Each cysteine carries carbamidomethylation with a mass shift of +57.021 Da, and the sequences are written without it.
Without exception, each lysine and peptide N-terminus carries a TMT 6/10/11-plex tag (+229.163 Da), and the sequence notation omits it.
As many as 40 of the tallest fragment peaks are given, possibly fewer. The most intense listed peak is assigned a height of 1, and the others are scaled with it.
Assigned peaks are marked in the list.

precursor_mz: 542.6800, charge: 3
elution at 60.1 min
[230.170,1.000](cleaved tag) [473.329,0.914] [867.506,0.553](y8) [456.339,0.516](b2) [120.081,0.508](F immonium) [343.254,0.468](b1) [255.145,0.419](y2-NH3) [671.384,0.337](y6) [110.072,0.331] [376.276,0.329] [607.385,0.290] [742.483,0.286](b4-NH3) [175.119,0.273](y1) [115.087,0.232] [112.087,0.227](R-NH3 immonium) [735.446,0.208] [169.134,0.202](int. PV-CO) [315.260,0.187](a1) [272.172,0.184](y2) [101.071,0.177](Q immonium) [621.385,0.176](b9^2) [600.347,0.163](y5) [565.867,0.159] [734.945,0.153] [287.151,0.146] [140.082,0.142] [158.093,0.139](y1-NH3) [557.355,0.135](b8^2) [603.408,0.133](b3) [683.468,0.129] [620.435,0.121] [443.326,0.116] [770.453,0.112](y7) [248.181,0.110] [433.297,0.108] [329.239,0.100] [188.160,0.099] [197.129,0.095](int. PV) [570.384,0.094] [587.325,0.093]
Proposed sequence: ILFRPVASQLPR
ID confidence: 90%
Other contenders: nothing close
Modified residues: only the fixed ones | Chemical formula: C73[13C]4H129N20[15N]O17 | Calculated monoisotopic mass: 1624.9980 Da | Precursor error: +12.4 ppm | Share of listed intensity explained: 62% | Backbone bonds with an ion: 11 of 11 | Order not shown by the fragments: none

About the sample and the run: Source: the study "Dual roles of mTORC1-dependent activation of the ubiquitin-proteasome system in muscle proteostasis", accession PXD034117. Organism of origin: Mus musculus. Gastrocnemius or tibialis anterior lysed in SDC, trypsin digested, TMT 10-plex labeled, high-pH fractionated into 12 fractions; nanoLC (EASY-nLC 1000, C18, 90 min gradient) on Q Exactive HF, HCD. The sample: material: skeletal muscle. Protease for the digest: trypsin. Instrument | Q Exactive HF.